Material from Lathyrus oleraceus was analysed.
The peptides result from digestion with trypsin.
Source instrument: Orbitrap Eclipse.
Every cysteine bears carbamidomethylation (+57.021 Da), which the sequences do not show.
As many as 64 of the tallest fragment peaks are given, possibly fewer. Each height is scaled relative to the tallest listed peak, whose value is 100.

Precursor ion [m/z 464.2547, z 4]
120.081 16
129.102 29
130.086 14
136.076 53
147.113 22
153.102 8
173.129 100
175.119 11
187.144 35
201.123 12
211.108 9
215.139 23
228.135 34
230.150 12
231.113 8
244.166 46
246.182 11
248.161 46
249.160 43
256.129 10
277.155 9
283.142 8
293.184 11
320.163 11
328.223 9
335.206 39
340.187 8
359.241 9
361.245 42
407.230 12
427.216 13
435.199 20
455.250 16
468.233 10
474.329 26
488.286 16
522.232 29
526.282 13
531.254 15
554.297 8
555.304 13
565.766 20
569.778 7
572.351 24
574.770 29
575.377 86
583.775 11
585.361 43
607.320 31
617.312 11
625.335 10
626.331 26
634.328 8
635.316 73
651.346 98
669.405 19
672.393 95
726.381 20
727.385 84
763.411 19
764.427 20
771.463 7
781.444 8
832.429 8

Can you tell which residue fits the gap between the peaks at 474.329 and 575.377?
The gap comes to 101.048. The residue that fits is threonine (T), residue mass 101.048.

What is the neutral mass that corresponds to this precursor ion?
By the relation M = (m/z − 1.00728) × 4, M is 1852.990 Da.

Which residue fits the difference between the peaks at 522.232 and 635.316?
Difference 113.084, in line with leucine or isoleucine (L/I) (residue mass 113.084).

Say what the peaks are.
  129.102 y1-18
  130.086 y1-17
  136.076 imm(Y)
  147.113 y1
  230.150 y2-18
  248.161 y2
  328.223 int(ITL)
  361.245 y3
  427.216 b12^3
  435.199 b3
  468.233 b8^2
  474.329 y4
  522.232 b4
  531.254 b10-18^2
  574.770 b11-18^2
  575.377 y5
  583.775 b11^2
  607.320 a5
  635.316 b5
  763.411 b6

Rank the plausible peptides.
RYDSIKGDGSSITLLTK
Estimated probability: 0.99
Another precursor seems to contribute: SLTAFYPK [z=2] - b2 201.123, y2 244.166, y3 407.230, y4 554.297, y5 625.335, y6 726.381